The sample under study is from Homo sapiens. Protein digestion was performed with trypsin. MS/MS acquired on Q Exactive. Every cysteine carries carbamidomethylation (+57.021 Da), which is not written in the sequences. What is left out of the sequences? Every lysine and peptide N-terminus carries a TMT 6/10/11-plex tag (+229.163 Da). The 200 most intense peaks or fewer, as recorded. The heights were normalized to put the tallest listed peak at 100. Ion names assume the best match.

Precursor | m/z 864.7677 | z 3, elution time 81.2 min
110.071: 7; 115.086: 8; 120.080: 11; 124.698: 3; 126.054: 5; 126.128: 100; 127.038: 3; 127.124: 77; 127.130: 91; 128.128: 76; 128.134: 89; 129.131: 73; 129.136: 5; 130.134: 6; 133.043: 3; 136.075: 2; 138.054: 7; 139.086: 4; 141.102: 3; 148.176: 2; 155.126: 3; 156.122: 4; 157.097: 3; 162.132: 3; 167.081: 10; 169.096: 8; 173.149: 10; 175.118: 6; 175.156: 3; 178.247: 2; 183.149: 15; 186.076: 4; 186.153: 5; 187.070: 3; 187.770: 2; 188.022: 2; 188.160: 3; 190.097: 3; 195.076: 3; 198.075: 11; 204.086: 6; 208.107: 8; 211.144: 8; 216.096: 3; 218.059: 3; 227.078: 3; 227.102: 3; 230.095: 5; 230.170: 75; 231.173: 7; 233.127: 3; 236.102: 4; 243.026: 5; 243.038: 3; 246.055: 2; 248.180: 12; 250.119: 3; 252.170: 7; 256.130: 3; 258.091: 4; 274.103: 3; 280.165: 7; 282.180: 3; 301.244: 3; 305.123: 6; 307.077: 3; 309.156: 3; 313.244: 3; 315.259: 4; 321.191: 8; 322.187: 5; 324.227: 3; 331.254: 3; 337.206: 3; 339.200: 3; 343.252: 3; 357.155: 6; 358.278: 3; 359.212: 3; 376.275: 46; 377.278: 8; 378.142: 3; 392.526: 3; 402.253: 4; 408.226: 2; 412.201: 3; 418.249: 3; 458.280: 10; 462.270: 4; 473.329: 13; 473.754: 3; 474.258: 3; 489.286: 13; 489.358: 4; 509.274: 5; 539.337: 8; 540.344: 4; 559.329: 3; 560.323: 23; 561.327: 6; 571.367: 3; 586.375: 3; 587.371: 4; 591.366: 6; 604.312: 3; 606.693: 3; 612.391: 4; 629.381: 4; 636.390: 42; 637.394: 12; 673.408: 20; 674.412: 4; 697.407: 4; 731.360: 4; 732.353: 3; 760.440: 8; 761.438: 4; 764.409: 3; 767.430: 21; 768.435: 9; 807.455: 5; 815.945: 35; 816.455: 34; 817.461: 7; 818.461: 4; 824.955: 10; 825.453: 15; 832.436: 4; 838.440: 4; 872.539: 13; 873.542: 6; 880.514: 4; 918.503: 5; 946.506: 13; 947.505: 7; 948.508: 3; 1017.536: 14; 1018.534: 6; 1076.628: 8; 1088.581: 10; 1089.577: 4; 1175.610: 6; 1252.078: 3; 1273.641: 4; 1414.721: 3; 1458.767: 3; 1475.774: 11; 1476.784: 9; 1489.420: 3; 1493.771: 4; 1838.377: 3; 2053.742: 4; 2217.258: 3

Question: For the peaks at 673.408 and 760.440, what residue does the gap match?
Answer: Delta = 87.032; match: serine (S) (residue mass 87.032).

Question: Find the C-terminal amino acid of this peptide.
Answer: Residue: lysine (K).

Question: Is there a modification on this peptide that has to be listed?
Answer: Yes, phosphorylation on S13.

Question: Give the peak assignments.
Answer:
126.128 tag reporter
127.124 tag reporter
127.130 tag reporter
128.128 tag reporter
128.134 tag reporter
129.131 tag reporter
129.136 tag reporter
130.134 tag reporter
133.043 immonium C(cam)
136.075 immonium Y
230.170 cleaved tag
231.173 cleaved tag isotope
274.103 int SGE
324.227 int PII
376.275 y1
377.278 y1 isotope
378.142 int S(ph)PI
418.249 b2
489.286 b3
539.337 y2
540.344 y2 isotope
560.323 b4
561.327 b4 isotope
636.390 y3
637.394 y3 isotope
673.408 b5
674.412 b5 isotope
760.440 b6
761.438 b6 isotope
767.430 y4
768.435 y4 isotope
880.514 y5
918.503 a8
946.506 b8
947.505 b8 isotope
948.508 b8 2nd isotope
1017.536 b9
1018.534 b9 isotope
1088.581 b10
1089.577 b10 isotope
1175.610 b11

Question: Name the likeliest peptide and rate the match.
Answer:
#1 STAALSGEAASCS(ph)PIIMPYK (almost certain, 98%)

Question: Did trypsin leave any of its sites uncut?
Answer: No.

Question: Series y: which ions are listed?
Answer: y1, y2, y3, y4 and y5.

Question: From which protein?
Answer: Ensconsin (MAP7, Q14244), residues 242 to 261.

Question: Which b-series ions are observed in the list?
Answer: b2, b3, b4, b5, b6, b8, b9, b10 and b11.